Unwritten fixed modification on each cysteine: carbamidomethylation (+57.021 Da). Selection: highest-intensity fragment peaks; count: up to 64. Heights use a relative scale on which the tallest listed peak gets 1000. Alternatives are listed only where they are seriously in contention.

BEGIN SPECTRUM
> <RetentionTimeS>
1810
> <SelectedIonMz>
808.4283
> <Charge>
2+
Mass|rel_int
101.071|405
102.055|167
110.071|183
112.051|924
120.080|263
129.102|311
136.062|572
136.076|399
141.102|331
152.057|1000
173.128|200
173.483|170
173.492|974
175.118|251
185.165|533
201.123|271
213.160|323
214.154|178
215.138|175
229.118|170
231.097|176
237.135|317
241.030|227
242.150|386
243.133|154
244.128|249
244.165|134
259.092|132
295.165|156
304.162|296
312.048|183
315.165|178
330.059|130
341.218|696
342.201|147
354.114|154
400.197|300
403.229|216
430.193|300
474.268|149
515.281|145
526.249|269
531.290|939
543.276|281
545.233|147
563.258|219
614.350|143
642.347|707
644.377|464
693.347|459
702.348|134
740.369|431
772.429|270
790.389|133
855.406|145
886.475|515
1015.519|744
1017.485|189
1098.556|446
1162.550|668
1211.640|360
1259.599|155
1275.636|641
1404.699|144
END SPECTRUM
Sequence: VLQLM[+15.9949]ENQIGAVER
Estimated confidence: firm
Mods: oxidation on M5 | Chemical formula: C68H118N20O23S | Matched intensity: 43% | From protein: Slit homolog 1 protein (SLIT1, O75093) | Neutral mass: 1614.842 Da
Peak annotations: immonium Q (101.07); immonium E (102.06); y1 (175.12); a2 (185.17); b2 (213.16); int IGA (242.15); y2 (304.16); b3 (341.22); y3 (403.23); y4 (474.27); y5 (531.29); y6 (644.38); y12-H2O^2+ (693.35); y12^2+ (702.35); y7 (772.43); y8 (886.48); y9 (1015.52); y10-CH4SO (1098.56); y10 (1162.55); y11-CH4SO (1211.64); y11 (1275.64)

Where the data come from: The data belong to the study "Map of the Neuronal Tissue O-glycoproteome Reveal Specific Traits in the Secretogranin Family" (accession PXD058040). In terms of species, the sample is from Homo sapiens. Recorded for this sample: strain: SH-SY5Y; material: conditioned culture medium (secretome); genotype: wild type; medium: serum-free RPMI. Digest: trypsin. Fragmentation: HCD; instrument: Orbitrap Fusion.